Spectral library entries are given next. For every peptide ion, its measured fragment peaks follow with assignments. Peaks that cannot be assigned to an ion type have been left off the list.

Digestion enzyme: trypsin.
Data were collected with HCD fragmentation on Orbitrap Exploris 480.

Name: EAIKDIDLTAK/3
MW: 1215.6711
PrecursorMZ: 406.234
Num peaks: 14
102.0555 37 a1
129.1030 100 y1-H2O
130.0871 20 y1-NH3
147.1138 48 y1
201.1247 24 y2-NH3
218.1508 41 y2
319.1993 71 y3
432.2860 37 y4
472.2413 19 internal KDID
539.2855 89 b5-H2O
547.3124 58 y5
652.3685 23 b6-H2O
767.3986 38 b7-H2O
775.4218 26 y7
Conf.: confident

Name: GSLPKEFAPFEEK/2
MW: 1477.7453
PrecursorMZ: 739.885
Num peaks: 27
129.1031 80 y1-H2O
130.0875 16 y1-NH3
147.1137 30 y1
201.1243 9 internal SL
226.1565 50 internal PK
240.1357 38 b3-H2O
258.1472 23 b3
276.1570 25 y2
355.2000 22 b4
387.1878 11 y3-H2O
405.1978 10 y3
552.2678 7 y4
562.7875 22 y9++
573.3057 32 internal PKEFA
611.3154 100 y10++
649.3216 62 y5
667.8521 9 y11++
668.3545 11 y11++ isotope
720.3628 27 y6
731.3727 22 prec-NH3++
830.4419 21 b8
867.4319 38 y7
978.4579 8 y8-H2O
996.4770 47 y8
1124.5602 17 y9
1203.5945 14 b11
1221.6216 59 y10
Conf.: confident

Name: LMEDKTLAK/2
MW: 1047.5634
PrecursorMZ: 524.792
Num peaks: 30
104.0533 7 immonium M
129.1030 15 y1-H2O
130.0871 10 y1-NH3
147.1138 16 y1
217.1383 79 a2
218.1511 11 y2
233.0966 3 internal ME-CO
245.1333 20 b2
261.0928 4 internal ME
331.2379 5 y3
374.1790 3 b3
393.7253 11 y7-H2O++
402.7290 6 y7++
414.2755 3 y4-H2O
432.2870 9 y4
459.2431 2 y8-H2O++
468.2495 51 y8++
474.2234 4 internal EDKT
489.2050 3 b4
515.7851 4 prec-H2O++
560.3832 13 y5
657.4025 2 y6-H2O
675.4074 26 y6
700.3419 3 b6-H2O
718.3540 7 b6
786.4368 16 y7-H2O
804.4514 100 y7
831.4320 2 b7
902.4670 6 b8
935.4921 40 y8
Conf.: confident

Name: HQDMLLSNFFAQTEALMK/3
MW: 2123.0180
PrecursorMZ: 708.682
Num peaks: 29
101.0717 6 immonium Q
110.0717 8 immonium H
120.0814 100 immonium F
147.1141 6 y1
202.0830 9 internal SN
278.1548 8 y2
369.6866 9 b6++
404.1912 5 b7-H2O++
462.2801 9 y4
512.1963 12 b4
543.7599 12 b9++
544.2582 13 b9++ isotope
591.3168 7 y5
597.2855 8 a5
625.2795 44 b5
692.3712 18 y6
710.3748 8 a6
738.3621 24 b6
803.4022 8 y7-NH3
807.3871 13 b7-H2O
808.3715 7 b7-NH3
820.4291 18 y7
891.4657 38 y8
922.4254 10 b8-NH3
939.4510 25 b8
1038.5385 16 y9
1039.5460 18 y9 isotope
1086.5146 14 b9
1087.5103 16 b9 isotope
Conf.: confident

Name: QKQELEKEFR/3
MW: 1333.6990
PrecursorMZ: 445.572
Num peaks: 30
101.0715 6 a1
102.0555 12 immonium E
175.1202 7 y1
239.1517 6 b2-H2O
240.1349 13 b2-NH3
281.6554 5 y4-NH3++
290.1673 7 y4++
322.1888 21 y2
345.6848 5 y5-H2O++
368.1955 4 b3-NH3
411.2322 8 y6++
439.5723 63 prec-H2O+++
439.9030 100 prec-NH3+++
451.2322 27 y3
466.7483 7 y7-H2O++
475.7539 5 y7++
496.2550 5 b4-H2O
497.2388 8 b4-NH3
530.7777 11 y8-H2O++
531.2711 19 y8-NH3++
539.7811 7 y8++
579.3278 26 y4
603.8301 4 y9++
609.3378 4 b5-H2O
610.3214 4 b5-NH3
690.3574 3 y5-H2O
691.3395 3 y5-NH3
708.3716 16 y5
738.3806 4 b6-H2O
821.4537 4 y6
Conf.: fairly confident